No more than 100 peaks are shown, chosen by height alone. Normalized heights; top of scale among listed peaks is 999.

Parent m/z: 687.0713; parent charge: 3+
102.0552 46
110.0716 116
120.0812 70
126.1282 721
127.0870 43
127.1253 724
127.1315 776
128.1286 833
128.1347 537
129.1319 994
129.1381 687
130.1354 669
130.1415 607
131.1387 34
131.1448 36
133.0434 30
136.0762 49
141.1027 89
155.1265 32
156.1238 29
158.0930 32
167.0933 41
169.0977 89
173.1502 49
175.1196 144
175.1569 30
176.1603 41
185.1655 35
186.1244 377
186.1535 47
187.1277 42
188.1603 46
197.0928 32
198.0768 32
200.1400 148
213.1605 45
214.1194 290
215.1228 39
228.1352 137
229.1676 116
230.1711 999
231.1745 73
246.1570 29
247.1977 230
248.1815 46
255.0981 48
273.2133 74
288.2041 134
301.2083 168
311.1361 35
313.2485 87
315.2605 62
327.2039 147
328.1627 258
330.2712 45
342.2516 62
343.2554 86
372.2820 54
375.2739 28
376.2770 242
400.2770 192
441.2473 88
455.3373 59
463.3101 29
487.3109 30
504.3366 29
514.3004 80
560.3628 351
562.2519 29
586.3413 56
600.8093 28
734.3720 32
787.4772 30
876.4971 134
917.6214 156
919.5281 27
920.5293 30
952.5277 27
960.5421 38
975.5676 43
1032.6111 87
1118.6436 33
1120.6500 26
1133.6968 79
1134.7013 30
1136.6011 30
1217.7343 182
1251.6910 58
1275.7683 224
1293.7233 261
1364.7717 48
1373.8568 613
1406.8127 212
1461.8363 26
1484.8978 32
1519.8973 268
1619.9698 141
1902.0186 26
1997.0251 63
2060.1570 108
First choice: NVNLVLLC(+57.02)SEK(+229.16)PSK(+229.16)
Estimated probability: 99%
Next best: none
Formula: C85[13C]8H161N21[15N]2O26S
Theoretical neutral mass: 2058.1913 Da
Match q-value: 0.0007
From protein: Zinc finger RNA-binding protein (ZFR, Q96KR1)
Location: 805-818
Organism: Homo sapiens
Measured neutral mass: 2058.192 Da
Order not fixed by the main ion series: N1-V2, S9-E10
Peak annotations: imm. E (102.0552), tag reporter (126.1282), tag reporter (127.1253), tag reporter (127.1315), tag reporter (128.1286), tag reporter (128.1347), tag reporter (129.1319), tag reporter (129.1381), tag reporter (130.1354), tag reporter (130.1415), tag reporter (131.1387), tag reporter (131.1448), imm. C(cam) (133.0434), a2+ (186.1244), a2+ 13C (187.1277), b2-NH3+ (197.0928), b2+ (214.1194), b2+ 13C (215.1228), intact tag (230.1711), intact tag 13C (231.1745), b3-NH3+ (311.1361), int(VNL) (327.2039), b3+ (328.1627), y1+ (376.2770), b4+ (441.2473), y2+ (463.3101), y3+ (560.3628), int(C(+57.02)SEK(+229.16)) (734.3720), y4+ (917.6214), y6+ (1133.6968), y6+ 13C (1134.7013), y7+ (1293.7233), y8+ (1406.8127), y9+ (1519.8973)

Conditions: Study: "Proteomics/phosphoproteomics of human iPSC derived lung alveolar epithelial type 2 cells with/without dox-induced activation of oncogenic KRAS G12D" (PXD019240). Sampled organism(s): Homo sapiens. Digestion enzyme: trypsin. Mass spectrometer: Q Exactive HF-X. Fragment peaks have been charge-reduced to 1+ wherever their charge could be determined.